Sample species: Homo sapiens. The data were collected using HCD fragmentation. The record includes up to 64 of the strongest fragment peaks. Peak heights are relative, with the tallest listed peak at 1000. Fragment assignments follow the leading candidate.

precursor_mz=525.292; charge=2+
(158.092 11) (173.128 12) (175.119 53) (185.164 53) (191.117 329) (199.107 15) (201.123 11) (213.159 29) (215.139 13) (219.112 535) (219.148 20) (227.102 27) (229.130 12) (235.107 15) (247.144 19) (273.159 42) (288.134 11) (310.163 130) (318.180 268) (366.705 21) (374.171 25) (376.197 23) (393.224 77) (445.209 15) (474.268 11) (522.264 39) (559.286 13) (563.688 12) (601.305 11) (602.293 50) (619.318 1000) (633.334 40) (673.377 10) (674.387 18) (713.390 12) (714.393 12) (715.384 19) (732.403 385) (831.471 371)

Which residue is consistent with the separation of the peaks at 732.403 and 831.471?
The match is valine (V): gap 99.068, residue mass 99.068.

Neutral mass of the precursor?
That works out to 1048.569 Da: (m/z − 1.00728) × 2.

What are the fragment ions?
| m/z | ion |
|---|---|
| 175.12 | y_1+ |
| 393.22 | y_3+ |
| 522.26 | y_4+ |
| 619.32 | y_5+ |
| 310.16 | y_5++ |
| 732.40 | y_6+ |
| 366.71 | y_6++ |
| 831.47 | y_7+ |
| 219.11 | b_2+ |
| 318.18 | b_3+ |
| 158.09 | y_1-NH3+ |
| 229.13 | y_2-NH3+ |
| 376.20 | y_3-NH3+ |
| 601.31 | y_5-H2O+ |
| 602.29 | y_5-NH3+ |
| 714.39 | y_6-H2O+ |
| 191.12 | a_2+ |
| 185.16 | int(VL-CO) |
| 199.11 | int(PE-CO) |
| 213.16 | int(VL) |
| 219.15 | int(FV-CO) |
| 227.10 | int(PE) |
| 247.14 | int(FV) |
| 374.17 | int(PEF) |
| 445.21 | int(PEFA) |

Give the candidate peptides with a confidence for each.
AFVLPEFAR - very strong

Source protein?
Spermidine synthase (SRM, P19623), residues 287 to 295.

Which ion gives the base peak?
m/z 619.318: y_5+, the last 5 residues (PEFAR), charge 1+.